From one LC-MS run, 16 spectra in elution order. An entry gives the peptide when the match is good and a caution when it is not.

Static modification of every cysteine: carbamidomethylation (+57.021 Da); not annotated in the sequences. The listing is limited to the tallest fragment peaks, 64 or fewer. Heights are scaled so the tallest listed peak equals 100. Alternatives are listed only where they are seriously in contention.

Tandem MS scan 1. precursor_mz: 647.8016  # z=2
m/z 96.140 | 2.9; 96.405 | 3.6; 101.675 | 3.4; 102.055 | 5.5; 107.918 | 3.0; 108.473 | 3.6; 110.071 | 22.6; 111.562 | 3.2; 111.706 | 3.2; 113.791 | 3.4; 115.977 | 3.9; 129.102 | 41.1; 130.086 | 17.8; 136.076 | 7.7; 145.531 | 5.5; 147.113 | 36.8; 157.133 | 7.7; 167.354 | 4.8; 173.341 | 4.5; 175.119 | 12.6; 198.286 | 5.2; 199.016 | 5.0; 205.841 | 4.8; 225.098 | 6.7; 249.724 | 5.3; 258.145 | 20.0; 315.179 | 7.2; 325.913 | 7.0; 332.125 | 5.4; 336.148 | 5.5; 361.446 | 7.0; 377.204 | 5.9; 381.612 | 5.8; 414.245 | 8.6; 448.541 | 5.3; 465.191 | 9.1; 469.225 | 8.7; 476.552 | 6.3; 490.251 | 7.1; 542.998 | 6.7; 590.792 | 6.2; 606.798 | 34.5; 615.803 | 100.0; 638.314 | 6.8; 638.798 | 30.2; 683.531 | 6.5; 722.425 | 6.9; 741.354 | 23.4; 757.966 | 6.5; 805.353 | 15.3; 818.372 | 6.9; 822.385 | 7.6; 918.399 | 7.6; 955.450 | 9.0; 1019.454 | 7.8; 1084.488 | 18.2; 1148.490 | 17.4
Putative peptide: no reliable match

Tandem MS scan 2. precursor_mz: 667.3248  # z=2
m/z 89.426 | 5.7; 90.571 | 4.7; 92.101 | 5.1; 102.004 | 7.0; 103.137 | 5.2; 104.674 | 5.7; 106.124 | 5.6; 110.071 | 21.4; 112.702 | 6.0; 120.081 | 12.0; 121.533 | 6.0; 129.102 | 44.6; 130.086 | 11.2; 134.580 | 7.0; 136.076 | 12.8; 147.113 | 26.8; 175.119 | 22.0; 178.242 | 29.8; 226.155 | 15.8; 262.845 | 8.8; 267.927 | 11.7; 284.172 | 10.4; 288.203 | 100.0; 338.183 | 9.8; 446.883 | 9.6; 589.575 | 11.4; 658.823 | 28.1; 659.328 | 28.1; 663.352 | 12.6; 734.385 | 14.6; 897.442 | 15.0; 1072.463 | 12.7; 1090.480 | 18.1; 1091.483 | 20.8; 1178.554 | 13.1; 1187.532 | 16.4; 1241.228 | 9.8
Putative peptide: no reliable match

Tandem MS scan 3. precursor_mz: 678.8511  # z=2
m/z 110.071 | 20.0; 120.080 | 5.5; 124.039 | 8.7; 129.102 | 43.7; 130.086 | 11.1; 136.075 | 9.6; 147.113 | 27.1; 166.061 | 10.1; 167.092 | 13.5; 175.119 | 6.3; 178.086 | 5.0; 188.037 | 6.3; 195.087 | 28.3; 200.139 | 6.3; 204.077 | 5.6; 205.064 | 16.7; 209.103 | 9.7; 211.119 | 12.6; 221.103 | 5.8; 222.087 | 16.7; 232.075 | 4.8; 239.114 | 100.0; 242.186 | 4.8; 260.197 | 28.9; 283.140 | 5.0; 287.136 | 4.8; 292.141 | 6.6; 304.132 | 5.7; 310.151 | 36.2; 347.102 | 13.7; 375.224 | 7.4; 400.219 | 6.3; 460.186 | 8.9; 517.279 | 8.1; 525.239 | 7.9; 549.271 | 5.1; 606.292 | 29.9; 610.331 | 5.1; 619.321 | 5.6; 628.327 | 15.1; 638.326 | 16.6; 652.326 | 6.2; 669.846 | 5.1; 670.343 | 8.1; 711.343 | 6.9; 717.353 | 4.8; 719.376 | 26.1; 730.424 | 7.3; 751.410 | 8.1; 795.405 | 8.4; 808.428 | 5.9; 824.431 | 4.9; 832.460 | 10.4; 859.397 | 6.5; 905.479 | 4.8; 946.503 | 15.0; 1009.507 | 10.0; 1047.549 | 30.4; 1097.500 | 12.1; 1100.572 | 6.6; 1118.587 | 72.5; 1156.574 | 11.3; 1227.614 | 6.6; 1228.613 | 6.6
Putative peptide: no reliable match

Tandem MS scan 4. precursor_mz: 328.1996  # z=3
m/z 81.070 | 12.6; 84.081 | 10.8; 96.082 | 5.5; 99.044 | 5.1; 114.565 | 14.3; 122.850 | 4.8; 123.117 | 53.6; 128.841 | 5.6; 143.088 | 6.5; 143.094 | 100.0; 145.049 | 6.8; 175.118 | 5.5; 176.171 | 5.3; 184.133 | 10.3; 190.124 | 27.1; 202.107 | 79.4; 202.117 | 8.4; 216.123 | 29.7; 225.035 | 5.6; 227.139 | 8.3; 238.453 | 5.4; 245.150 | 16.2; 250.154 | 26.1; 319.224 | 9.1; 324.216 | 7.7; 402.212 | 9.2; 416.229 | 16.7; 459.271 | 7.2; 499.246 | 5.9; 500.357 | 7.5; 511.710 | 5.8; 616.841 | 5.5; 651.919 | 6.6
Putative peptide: unidentified

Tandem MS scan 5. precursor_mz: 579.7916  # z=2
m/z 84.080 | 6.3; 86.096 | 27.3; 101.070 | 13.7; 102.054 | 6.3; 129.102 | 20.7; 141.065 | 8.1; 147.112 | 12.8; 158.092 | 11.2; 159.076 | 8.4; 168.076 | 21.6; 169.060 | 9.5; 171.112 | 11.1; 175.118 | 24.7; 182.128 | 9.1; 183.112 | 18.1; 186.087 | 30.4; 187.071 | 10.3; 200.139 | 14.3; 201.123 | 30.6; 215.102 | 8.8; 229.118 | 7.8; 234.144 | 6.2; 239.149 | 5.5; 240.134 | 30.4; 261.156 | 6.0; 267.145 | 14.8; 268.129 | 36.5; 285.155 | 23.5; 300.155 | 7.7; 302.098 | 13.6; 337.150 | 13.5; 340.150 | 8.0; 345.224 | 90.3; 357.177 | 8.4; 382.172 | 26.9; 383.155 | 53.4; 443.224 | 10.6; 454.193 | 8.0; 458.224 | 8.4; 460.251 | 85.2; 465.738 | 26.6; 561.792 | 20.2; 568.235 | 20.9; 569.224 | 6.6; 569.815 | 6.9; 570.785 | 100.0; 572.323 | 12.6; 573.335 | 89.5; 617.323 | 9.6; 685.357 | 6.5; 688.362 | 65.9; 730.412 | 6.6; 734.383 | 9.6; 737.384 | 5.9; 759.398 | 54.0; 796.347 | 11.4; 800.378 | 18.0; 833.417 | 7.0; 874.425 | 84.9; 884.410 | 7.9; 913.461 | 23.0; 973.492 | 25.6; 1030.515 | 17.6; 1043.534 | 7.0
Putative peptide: not identified

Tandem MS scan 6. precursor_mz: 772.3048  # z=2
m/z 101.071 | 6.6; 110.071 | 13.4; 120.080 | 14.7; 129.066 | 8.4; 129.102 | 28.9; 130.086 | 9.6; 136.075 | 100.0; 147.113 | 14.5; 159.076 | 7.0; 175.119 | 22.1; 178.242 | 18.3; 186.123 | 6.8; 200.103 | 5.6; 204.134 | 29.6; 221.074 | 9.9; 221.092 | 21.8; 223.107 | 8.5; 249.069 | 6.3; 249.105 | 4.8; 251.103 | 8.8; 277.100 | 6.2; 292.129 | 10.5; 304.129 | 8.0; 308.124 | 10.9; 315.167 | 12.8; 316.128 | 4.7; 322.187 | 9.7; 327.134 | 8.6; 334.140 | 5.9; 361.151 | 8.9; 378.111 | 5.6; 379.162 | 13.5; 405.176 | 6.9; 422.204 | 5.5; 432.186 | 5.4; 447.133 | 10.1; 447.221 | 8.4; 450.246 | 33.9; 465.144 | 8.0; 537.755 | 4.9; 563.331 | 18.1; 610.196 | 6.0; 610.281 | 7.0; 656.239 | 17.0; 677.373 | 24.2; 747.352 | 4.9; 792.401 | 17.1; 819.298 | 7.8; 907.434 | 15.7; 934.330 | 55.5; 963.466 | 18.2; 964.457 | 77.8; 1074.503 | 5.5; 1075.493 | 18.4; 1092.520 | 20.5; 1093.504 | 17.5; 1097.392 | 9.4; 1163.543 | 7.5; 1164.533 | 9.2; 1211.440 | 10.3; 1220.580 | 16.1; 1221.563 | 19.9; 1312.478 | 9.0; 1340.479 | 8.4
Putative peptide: no reliable match
A peptide near this m/z would explain some peaks: ASYGAQGNDNIGAFR (2+, m/z 770.86): b(2) 159.076, y(1) 175.119, y(2) 322.187, b(4) 379.162, y(4) 450.246, y(5) 563.331, y(6) 677.373, y(7) 792.401, y(9) 963.466

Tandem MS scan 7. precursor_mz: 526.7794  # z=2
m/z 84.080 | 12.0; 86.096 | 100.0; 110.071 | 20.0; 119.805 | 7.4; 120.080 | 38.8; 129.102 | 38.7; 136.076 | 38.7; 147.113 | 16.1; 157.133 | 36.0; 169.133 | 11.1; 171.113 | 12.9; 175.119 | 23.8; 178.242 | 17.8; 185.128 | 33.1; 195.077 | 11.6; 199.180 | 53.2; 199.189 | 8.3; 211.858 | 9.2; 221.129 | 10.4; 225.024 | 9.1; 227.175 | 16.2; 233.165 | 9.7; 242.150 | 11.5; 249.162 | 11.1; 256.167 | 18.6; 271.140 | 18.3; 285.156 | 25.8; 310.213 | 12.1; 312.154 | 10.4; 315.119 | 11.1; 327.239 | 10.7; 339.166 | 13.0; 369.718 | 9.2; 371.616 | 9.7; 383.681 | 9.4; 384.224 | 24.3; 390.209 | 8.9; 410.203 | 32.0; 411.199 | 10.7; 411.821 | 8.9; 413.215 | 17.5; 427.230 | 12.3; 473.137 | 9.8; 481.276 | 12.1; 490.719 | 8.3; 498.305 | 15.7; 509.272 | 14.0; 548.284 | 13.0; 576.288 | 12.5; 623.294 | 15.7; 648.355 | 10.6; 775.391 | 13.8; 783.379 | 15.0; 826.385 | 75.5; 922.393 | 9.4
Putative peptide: LLSYWNTR
Posterior probability: 0.45
Peak annotations:
m/z 86.096: imm L/I
m/z 826.385: y(6)
m/z 199.180: a(2)
m/z 136.076: imm Y
m/z 175.119: y(1)
m/z 227.175: b(2)
m/z 576.288: y(4)
m/z 390.209: y(3)

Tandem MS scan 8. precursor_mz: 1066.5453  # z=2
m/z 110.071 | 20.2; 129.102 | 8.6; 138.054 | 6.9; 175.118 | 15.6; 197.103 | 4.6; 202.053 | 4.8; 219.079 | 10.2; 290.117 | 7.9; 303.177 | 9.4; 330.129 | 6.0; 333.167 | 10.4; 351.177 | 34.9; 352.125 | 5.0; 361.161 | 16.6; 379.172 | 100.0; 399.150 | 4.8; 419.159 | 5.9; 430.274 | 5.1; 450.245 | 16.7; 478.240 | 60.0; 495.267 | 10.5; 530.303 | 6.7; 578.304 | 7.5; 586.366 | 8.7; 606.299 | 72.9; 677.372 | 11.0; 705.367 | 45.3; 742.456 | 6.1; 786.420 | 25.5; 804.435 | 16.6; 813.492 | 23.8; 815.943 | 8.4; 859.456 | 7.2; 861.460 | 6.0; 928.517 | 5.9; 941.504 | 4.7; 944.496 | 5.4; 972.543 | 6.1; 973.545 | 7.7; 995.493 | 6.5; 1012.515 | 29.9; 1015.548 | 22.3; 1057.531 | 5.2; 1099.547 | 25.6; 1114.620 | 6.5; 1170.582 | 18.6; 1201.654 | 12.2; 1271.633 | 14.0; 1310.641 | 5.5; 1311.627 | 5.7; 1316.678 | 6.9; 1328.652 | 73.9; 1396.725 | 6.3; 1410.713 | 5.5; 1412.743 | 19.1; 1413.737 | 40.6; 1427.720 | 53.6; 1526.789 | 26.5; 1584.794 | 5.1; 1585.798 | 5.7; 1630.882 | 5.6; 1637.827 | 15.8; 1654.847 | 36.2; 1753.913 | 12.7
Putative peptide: not identified
A peptide near this m/z would explain some peaks: AM(+15.99)AEEGNPNSVSDAGVGVLAAR (2+, m/z 1066.01): y(1) 175.118, b(2) 219.079, b(3) 290.117, b(4) 419.159, y(4) 430.274, y(6) 586.366, y(8) 742.456, y(9) 813.492, y(10) 928.517, y(11) 1015.548, y(12) 1114.620, y(13) 1201.654, y(15) 1412.743, y(16) 1526.789

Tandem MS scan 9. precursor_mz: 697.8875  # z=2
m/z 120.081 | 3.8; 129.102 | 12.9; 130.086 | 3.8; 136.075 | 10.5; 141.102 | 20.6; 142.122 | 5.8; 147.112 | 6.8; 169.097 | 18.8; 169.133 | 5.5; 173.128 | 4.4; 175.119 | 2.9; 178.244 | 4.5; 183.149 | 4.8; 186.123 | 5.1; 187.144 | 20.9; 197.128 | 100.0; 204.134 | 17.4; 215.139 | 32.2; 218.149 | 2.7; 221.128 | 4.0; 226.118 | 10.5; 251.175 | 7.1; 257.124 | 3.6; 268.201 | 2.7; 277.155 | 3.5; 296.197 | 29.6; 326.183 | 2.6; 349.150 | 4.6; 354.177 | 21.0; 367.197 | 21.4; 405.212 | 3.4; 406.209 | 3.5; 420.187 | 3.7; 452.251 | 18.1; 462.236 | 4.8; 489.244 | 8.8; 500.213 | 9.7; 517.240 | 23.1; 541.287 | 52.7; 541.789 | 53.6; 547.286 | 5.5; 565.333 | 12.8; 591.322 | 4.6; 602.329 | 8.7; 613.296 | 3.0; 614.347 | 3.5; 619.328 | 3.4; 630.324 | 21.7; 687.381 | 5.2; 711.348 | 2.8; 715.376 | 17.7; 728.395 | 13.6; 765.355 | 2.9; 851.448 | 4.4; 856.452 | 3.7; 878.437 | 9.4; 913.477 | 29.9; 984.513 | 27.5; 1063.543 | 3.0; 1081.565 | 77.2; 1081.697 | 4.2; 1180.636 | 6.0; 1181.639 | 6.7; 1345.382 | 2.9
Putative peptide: unidentified

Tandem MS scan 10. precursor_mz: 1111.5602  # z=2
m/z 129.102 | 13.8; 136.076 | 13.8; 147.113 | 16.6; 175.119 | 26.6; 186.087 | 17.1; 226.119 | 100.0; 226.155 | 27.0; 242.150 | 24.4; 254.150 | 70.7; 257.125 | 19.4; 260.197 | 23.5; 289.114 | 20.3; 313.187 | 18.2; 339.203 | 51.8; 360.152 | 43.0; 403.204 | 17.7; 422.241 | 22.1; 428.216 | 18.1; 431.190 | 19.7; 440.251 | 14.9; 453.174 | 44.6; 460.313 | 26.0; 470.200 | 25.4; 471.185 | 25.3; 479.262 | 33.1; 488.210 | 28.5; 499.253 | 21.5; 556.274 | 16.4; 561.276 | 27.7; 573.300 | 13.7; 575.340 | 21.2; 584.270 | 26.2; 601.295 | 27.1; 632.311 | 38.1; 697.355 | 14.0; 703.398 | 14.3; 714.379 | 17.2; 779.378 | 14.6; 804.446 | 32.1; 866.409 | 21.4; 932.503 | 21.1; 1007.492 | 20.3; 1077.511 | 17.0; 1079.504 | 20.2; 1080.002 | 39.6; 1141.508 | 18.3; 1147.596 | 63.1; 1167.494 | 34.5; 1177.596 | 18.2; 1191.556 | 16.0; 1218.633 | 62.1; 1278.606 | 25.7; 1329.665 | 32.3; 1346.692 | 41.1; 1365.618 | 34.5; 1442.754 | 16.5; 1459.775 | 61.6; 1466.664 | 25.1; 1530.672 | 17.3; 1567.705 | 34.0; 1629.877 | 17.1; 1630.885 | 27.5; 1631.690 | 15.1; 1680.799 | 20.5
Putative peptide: SSNAAGILQASQQTQDSLM(+15.99)KK
Posterior probability: 0.80
Peak annotations:
m/z 360.152: b(4)
m/z 488.210: b(6)
m/z 601.295: b(7)
m/z 584.270: b(7)-NH3
m/z 470.200: b(6)-H2O
m/z 471.185: b(6)-NH3
m/z 422.241: y(3)
m/z 289.114: b(3)
m/z 431.190: b(5)
m/z 714.379: b(8)
m/z 147.113: y(1)
m/z 697.355: b(8)-NH3
m/z 129.102: y(1)-H2O
m/z 573.300: a(7)

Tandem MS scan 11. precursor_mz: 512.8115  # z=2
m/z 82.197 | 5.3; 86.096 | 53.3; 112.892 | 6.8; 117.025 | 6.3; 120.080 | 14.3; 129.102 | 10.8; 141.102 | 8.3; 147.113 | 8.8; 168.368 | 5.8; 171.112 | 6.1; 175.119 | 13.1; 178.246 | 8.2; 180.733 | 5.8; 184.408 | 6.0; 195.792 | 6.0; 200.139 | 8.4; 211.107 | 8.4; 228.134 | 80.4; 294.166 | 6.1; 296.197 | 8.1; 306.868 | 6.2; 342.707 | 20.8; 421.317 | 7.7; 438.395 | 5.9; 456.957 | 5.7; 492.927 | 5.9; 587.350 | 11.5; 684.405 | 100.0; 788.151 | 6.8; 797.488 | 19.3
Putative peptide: LNLPAEVLR
Posterior probability: 0.80
Peak annotations:
m/z 684.405: y(6)
m/z 228.134: b(2)
m/z 86.096: imm L/I
m/z 342.707: y(6)++
m/z 797.488: y(7)
m/z 175.119: y(1)
m/z 587.350: y(5)
m/z 211.107: b(2)-NH3
m/z 200.139: a(2)

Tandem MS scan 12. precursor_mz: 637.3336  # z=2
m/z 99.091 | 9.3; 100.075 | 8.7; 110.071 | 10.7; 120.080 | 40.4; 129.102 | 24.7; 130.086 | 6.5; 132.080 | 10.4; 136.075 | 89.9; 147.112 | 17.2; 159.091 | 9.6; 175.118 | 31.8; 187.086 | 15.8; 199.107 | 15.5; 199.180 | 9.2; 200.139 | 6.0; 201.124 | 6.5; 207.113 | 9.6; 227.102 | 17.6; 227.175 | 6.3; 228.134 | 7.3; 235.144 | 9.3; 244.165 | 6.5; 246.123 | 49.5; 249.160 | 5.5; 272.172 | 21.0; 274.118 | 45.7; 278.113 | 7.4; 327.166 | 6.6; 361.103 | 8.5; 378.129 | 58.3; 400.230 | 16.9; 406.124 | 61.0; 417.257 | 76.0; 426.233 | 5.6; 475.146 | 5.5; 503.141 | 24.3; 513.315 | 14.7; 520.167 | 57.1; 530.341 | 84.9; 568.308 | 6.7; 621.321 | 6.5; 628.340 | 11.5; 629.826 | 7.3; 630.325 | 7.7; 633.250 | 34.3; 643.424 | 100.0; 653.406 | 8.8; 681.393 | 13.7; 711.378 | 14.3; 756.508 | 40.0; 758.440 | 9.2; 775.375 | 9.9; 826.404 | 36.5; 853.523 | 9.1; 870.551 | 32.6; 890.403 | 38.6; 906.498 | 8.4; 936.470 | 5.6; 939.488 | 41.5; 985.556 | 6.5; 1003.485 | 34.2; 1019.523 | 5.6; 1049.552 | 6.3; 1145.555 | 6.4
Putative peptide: unassigned

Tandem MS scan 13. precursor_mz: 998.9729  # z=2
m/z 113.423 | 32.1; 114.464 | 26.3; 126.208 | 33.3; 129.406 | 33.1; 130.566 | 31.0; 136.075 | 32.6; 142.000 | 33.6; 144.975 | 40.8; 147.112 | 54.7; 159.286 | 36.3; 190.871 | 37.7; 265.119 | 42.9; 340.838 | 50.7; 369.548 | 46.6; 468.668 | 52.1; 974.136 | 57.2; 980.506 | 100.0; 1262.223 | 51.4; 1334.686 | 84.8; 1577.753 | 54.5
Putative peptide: none found

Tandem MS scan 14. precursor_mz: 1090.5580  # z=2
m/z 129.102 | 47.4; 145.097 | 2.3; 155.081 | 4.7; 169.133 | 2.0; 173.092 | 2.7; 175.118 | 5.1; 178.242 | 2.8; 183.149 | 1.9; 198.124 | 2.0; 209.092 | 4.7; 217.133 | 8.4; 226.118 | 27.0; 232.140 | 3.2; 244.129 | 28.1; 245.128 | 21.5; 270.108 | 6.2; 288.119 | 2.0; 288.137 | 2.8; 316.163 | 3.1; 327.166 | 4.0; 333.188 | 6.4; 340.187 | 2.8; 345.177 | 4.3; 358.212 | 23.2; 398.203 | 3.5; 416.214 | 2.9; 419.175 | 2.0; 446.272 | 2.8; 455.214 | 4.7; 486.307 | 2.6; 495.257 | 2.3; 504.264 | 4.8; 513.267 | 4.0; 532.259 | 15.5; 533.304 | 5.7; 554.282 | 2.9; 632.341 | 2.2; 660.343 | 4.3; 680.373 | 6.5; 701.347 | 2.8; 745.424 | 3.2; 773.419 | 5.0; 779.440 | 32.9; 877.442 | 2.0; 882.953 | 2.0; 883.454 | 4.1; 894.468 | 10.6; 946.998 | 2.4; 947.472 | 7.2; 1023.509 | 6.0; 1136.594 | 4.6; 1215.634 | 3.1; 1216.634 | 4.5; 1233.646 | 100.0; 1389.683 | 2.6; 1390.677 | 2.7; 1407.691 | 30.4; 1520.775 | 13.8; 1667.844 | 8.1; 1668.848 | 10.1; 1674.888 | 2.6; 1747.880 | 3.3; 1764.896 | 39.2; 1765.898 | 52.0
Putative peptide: no reliable match

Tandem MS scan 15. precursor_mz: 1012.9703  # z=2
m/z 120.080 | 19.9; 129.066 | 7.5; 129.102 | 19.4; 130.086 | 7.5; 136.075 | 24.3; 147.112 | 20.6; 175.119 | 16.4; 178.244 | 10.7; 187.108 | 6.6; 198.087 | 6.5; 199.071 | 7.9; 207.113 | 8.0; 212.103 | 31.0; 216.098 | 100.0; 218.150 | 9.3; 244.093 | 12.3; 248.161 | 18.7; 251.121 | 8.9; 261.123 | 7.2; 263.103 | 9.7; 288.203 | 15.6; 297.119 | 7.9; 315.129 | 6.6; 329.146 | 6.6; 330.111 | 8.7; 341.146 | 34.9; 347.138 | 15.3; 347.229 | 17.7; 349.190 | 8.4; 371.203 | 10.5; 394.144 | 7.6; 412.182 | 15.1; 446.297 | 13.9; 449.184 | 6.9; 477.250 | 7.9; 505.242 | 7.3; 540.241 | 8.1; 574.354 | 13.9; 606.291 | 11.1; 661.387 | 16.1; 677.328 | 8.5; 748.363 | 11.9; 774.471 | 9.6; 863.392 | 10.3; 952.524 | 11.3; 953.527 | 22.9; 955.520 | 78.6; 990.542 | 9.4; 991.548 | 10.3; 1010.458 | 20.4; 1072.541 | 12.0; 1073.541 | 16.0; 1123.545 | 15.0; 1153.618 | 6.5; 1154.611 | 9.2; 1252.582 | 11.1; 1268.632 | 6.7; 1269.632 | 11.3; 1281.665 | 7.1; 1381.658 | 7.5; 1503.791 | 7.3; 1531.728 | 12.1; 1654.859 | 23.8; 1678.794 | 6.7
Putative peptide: AYPNEAQELFNAAEQMAK
Posterior probability: 0.90
Elemental formula: C88H133N23O30S
Peak annotations:
m/z 136.075: imm Y
m/z 147.112: y(1)
m/z 120.080: imm F
m/z 129.102: y(1)-H2O
m/z 748.363: y(7)
m/z 606.291: y(5)
m/z 218.150: y(2)
m/z 677.328: y(6)
m/z 349.190: y(3)
m/z 207.113: a(2)
m/z 477.250: y(4)
m/z 130.086: y(1)-NH3
m/z 505.242: y(9)++
Likely interfering peptide: TNMFDFDYSELSGAVVTK (2+, m/z 1012.47): b(2) 216.098, y(2) 248.161, b(3) 347.138, y(3) 347.229, y(4) 446.297, y(6) 574.354, y(7) 661.387, y(8) 774.471, y(10) 990.542, y(12) 1268.632

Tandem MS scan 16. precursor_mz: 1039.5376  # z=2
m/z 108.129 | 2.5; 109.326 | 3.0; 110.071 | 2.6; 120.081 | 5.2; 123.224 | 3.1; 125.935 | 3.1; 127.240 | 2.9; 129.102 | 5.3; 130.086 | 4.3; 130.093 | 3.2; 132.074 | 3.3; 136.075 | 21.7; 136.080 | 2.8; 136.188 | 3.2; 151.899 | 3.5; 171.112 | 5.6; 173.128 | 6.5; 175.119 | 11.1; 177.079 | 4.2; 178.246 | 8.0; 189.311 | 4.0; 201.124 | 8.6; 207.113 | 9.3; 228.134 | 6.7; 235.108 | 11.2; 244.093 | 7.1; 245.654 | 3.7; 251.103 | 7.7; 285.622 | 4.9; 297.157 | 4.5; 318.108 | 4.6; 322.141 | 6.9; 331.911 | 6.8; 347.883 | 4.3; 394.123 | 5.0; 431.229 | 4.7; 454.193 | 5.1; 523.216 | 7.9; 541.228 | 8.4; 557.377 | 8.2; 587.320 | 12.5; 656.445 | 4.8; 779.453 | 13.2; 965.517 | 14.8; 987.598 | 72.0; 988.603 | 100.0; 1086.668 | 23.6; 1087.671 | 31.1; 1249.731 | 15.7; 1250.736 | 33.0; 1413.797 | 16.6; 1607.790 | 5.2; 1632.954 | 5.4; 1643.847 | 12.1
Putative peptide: unidentified
A peptide near this m/z would explain some peaks: AYSLDDYYVPAYVGVLIR (2+, m/z 1039.03): y(1) 175.119, b(2) 235.108, b(3) 322.141, y(5) 557.377, y(6) 656.445, y(9) 987.598, y(10) 1086.668, y(11) 1249.731

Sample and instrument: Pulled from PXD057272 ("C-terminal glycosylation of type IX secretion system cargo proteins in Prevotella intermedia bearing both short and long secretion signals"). This one is from Prevotella intermedia ATCC 25611 = DSM 20706. Proteins were cut into peptides with trypsin. The mass spectrometer was Orbitrap Fusion Lumos.